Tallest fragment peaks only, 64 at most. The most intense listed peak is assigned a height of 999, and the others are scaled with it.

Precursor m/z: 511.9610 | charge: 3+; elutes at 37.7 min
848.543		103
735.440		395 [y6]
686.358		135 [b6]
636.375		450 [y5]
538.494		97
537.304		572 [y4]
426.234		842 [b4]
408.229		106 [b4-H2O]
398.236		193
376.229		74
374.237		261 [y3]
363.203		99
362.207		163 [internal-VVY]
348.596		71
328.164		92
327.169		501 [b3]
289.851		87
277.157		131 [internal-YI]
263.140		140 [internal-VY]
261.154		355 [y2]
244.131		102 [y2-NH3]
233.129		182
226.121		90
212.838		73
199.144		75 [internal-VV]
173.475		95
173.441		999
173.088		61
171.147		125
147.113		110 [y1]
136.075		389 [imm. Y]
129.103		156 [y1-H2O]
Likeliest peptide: [Acetyl]-QVGVPYIVVYLNK (confidence 90%)
Modifications: acetylation on the N-terminus
Calculated monoisotopic mass: 1532.8603 Da
Precursor neutral mass: 1532.861 Da
Residues the ladder does not order: Q1-G3, P5-Y6

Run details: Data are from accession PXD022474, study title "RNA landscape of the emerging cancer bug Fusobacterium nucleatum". The sample was obtained from Fusobacterium nucleatum subsp. nucleatum ATCC 23726. Enzymatic digestion was performed using trypsin. Mass spectrometer Orbitrap Fusion, fragmentation HCD.